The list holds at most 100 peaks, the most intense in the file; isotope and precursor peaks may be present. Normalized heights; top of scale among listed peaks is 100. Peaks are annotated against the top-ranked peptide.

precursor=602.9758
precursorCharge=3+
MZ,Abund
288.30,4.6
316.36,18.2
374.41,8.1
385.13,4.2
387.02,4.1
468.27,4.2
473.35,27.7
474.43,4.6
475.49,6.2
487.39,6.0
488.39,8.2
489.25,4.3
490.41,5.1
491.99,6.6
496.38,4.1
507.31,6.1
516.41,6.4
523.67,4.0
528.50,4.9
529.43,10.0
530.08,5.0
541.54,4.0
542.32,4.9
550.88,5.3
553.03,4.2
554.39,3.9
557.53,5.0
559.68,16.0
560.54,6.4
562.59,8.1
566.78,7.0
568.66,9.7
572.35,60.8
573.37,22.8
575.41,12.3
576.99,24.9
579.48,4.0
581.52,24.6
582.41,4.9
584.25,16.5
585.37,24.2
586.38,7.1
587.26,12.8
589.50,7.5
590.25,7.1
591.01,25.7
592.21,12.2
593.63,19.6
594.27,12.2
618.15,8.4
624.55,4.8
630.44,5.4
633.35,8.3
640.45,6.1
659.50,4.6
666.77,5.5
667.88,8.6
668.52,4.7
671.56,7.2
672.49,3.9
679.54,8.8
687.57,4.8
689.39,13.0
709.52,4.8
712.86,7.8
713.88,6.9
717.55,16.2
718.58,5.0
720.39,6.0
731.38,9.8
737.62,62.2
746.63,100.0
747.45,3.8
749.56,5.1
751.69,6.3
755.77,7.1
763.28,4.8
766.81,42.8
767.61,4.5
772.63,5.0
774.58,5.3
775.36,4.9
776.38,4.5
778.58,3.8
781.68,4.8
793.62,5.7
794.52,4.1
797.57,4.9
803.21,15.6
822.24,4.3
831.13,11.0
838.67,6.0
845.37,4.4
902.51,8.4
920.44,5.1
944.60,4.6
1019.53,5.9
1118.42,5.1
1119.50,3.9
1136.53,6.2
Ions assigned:
* 374.41 = y(3)
* 473.35 = y(4)
* 572.35 = y(5)
* 671.56 = y(6)
* 944.60 = y(9)
* 633.35 = y(12) 2+
* 746.63 = y(14) 2+
* 803.21 = y(15) 2+
* 316.36 = b(3)
* 542.32 = b(5)
* 689.39 = b(6)
* 920.44 = b(9)
* 1136.53 = b(11)
* 568.66 = b(11) 2+
* 618.15 = b(12) 2+
* 667.88 = b(13) 2+
* 717.55 = b(14) 2+
* 831.13 = b(16) 2+
* 737.62 = y(14)-H2O 2+
* 902.51 = b(9)-H2O
* 559.68 = y(11) 2+ or b(11)-H2O 2+
* 474.43 = y(4) M+1
* 573.37 = y(5) M+1
* 672.49 = y(6) M+1
ID: SDIPEFSSGDTVVVQVK [0.99]
Chemical formula: C79H127N19O29; Monoisotopic mass: 1805.9047 Da; Mass error: +0.5 ppm; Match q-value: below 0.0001; Measured neutral mass: 1805.906 Da

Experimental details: Organisms in this study: Bathymodiolus thermophilus and Bathymodiolus azoricus. Proteins were proteolysed with trypsin. MS2 resolution: low (0.5 m/z tolerance).